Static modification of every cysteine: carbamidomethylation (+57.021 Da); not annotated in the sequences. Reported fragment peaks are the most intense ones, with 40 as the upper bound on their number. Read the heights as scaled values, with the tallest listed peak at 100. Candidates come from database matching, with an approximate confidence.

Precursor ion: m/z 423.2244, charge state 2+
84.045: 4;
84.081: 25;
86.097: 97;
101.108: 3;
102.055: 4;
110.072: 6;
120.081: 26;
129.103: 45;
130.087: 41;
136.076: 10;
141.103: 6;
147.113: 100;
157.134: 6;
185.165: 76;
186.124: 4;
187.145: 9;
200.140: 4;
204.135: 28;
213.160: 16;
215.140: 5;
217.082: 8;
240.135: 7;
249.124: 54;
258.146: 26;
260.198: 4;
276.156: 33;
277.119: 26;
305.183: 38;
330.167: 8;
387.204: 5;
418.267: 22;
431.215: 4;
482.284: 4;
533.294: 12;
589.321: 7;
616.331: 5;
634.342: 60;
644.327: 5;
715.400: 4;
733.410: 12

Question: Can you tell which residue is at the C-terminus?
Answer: K, that is, lysine.

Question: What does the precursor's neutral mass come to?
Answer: Mass (neutral) 844.434 Da, computed as (m/z − 1.00728) × 2.

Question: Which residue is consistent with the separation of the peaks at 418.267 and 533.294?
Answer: Difference 115.027, in line with asparagine (N) with deamidation (residue mass 115.027).

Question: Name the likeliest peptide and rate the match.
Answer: PNTN[+0.9840]TGIK (highly likely, 90%)

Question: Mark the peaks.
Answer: 147.113 is y(1) | 86.097 is imm. L/I | 634.342 is y(6) | 129.103 is y(1)-H2O | 130.087 is y(1)-NH3 | 258.146 is y(5)-H2O²⁺ | 84.081 is imm. K-NH3 | 418.267 is y(4) | 533.294 is y(5) | 217.082 is internal-TN[+0.9840] | 616.331 is y(6)-H2O | 260.198 is y(2) | 101.108 is imm. K

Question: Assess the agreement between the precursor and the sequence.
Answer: Theory gives m/z 423.2218; the error is then +6.1 ppm.

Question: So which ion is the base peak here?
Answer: What appears at m/z 147.113 is y(1), namely the last residue (K), charge 1+.